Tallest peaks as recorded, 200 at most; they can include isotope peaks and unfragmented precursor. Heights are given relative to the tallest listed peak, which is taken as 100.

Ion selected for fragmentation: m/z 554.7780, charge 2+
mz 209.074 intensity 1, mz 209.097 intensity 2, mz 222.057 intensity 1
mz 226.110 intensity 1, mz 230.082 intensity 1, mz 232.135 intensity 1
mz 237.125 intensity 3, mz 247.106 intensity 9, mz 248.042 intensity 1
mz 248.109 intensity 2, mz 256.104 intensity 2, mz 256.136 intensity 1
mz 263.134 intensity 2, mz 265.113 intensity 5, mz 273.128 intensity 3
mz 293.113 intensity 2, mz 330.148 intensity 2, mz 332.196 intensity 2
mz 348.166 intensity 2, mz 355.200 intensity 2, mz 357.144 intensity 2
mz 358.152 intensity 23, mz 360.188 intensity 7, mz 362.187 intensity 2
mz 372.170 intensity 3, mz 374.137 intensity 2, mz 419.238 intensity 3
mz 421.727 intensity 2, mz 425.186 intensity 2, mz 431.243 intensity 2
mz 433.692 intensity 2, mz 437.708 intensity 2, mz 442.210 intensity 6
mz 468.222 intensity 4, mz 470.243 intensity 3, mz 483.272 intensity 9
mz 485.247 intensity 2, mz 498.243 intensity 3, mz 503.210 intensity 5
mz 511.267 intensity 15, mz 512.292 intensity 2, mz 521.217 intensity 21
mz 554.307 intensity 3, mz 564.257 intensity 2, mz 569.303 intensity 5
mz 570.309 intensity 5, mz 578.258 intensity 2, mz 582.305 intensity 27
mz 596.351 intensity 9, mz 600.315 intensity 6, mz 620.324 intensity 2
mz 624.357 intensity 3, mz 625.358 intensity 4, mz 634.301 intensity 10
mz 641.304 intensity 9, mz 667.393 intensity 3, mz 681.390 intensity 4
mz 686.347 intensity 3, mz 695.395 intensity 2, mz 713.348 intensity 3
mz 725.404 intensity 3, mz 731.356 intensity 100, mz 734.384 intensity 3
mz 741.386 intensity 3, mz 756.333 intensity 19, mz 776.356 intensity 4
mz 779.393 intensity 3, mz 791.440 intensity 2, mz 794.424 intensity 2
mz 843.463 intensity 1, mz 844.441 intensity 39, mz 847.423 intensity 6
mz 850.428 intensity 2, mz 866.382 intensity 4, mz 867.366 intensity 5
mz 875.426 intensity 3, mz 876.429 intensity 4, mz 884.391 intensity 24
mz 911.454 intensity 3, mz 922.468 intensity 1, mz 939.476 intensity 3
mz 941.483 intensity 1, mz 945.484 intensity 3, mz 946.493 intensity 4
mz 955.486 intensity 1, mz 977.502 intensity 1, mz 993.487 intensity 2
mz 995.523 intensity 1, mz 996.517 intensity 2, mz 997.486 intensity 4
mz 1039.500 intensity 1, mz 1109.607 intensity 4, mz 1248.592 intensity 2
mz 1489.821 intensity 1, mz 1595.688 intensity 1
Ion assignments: 237.125 -> a2 | 247.106 -> b2-H2O | 248.109 -> b2-H2O M+1 | 265.113 -> b2 | 358.152 -> y3 | 360.188 -> b3-H2O | 485.247 -> int(LYHA) | 503.210 -> y4-H2O | 511.267 -> int(PLYH) | 521.217 -> y4 | 582.305 -> int(PLYHA) | 634.301 -> y5 | 731.356 -> y6 | 844.441 -> y7 | 941.483 -> b8-H2O | 945.484 -> y8
Best candidate: YTLPLYHAM (prob. 99%)
Modified residues: none
Share of listed intensity explained: 52%
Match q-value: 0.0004
Protein: Aminopeptidase B (RNPEP, Q9H4A4)
Protein's organism: Homo sapiens
Precursor neutral mass: 1107.541 Da
Termini: one end was not made by the enzyme
Residues whose order the peaks leave open: H7-M9

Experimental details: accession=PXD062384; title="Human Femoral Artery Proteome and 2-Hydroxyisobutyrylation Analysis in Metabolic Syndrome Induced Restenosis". Sampled organism(s): Homo sapiens. The protease used was trypsin. The peptides were measured on timsTOF Pro. The software merged each recognised isotope cluster into one peak at charge 1.